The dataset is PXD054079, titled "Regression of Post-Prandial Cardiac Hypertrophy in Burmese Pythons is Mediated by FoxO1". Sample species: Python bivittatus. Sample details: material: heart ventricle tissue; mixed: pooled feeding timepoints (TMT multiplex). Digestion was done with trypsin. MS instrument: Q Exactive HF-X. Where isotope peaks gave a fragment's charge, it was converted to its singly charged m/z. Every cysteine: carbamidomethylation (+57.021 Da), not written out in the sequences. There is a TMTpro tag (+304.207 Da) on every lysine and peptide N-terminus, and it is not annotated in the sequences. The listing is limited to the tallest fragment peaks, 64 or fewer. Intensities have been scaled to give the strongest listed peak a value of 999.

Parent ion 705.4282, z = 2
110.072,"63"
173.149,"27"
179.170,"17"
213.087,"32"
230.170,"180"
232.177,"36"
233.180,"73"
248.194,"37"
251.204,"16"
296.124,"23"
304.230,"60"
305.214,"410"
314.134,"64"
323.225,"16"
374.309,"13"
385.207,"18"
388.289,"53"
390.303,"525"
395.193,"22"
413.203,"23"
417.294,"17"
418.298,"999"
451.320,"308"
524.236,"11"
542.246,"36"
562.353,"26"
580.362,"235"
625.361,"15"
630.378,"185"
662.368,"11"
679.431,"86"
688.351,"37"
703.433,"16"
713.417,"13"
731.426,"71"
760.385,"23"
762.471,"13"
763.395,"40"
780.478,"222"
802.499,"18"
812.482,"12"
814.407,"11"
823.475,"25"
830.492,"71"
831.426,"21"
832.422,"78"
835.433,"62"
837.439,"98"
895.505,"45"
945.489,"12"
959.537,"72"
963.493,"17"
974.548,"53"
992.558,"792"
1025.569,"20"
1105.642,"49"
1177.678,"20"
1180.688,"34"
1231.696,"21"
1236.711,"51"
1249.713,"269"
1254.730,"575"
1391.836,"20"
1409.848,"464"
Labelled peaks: internal PD at 213.087; internal PDT-H2O at 296.124; whole tag at 305.214; internal PDT at 314.134; a1 at 390.303; internal PDTV at 413.203; b1 at 418.298; y1 at 451.320; internal PDTVE at 542.246; y2-H2O at 562.353; y2 at 580.362; b3 at 630.378; y3 at 679.431; a4 at 703.433; b4-H2O at 713.417; b4 at 731.426; y4-H2O at 762.471; y4 at 780.478; a5 at 802.499; b5-H2O at 812.482; b5 at 830.492; y5 at 895.505; b6 at 959.537; y6-H2O at 974.548; y6 at 992.558; parent at 1409.848
Match: LPDTVEK
Confidence in the match: 99%
Mods: only the fixed ones
Calculated mass: 1408.8423 Da
Precursor error: -0.3 ppm
Intensity explained: 69%
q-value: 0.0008
Precursor neutral mass: 1408.842 Da
Residues the ladder does not order: none